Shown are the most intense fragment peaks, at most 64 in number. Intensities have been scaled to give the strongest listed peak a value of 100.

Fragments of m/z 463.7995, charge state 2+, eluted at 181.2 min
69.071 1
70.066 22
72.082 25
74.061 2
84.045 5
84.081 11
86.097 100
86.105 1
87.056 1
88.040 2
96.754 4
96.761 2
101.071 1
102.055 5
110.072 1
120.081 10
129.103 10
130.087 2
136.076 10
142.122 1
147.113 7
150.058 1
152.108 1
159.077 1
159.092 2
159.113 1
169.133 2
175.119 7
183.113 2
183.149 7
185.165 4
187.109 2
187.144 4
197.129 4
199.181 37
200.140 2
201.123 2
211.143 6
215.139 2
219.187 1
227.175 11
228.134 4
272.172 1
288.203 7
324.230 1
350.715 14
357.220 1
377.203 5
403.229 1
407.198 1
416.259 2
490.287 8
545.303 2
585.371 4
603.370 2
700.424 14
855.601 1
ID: ILPLLTEK [98%]
PTMs: none
Molecular formula: C44H79N9O12
Monoisotopic mass: 925.5848 Da
Mass error: -0.4 ppm
Intensity explained: 71%
Bonds covered: 5 of 7
From protein: Exportin-2 (TRIADDRAFT_29181, B3S4T6)
Location: 479-486
Residues whose order the peaks leave open: T6-E7
Peak assignments:
70.066 → immonium P
74.061 → immonium T
84.045 → immonium E-H2O
84.081 → immonium K-NH3
86.097 → immonium L/I
102.055 → immonium E
129.103 → y1-H2O
130.087 → y1-NH3
147.113 → y1
183.149 → LP-CO internal
187.144 → LT-CO internal
197.129 → LT-H2O internal
199.181 → a2
211.143 → LP internal
215.139 → LT internal
227.175 → b2
324.230 → b3
350.715 → y6++
377.203 → y3
490.287 → y4
603.370 → y5
700.424 → y6

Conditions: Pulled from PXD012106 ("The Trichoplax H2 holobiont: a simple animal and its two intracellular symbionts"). The origin of the sample is Trichoplax sp. H2. Sample details: material: whole animals. For digestion, trypsin was used. Fragment spectra were generated by HCD and measured on Q Exactive.